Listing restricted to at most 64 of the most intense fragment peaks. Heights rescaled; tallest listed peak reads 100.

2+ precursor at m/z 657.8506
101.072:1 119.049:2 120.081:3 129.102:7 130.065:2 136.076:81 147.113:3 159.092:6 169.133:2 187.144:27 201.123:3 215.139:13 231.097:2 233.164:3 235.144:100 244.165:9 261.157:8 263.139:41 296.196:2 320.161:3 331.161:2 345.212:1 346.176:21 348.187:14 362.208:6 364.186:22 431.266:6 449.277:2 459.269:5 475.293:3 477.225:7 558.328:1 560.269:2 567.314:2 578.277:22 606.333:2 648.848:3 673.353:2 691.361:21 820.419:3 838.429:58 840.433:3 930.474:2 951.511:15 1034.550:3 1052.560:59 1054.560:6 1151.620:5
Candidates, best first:
- YVTIFLTESNK, secure
Molecular formula: C61H95N13O19
Calculated monoisotopic mass: 1313.6867 Da
Share of listed intensity explained: 91%
Bonds covered: 10 of 10
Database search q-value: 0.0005
Observed mass: 1313.687 Da
Marked peaks:
a2: 235.144
immonium Y: 136.076
y9: 1052.560
y7: 838.429
b2: 263.139
TI-CO internal: 187.144
b3: 364.186
y5: 578.277
b3-H2O: 346.176
y6: 691.361
y8: 951.511
y3: 348.187
TI internal: 215.139
y2: 261.157
y1-H2O: 129.102
y4: 477.225
TIF internal: 362.208
y10: 1151.620
immonium F: 120.081
y1: 147.113
VT internal: 201.123
TIFL internal: 475.293
parent-H2O²⁺: 648.848
y7-H2O: 820.419
y9-H2O: 1034.550
TE internal: 231.097
y3-NH3: 331.161
y5-H2O: 560.269
y10-H2O²⁺: 567.314
b5-H2O: 606.333
y6-H2O: 673.353

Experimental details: Source species: Mus musculus. Sample details: material: brain. Digestion enzyme: trypsin. The mass spectrometer was Q Exactive.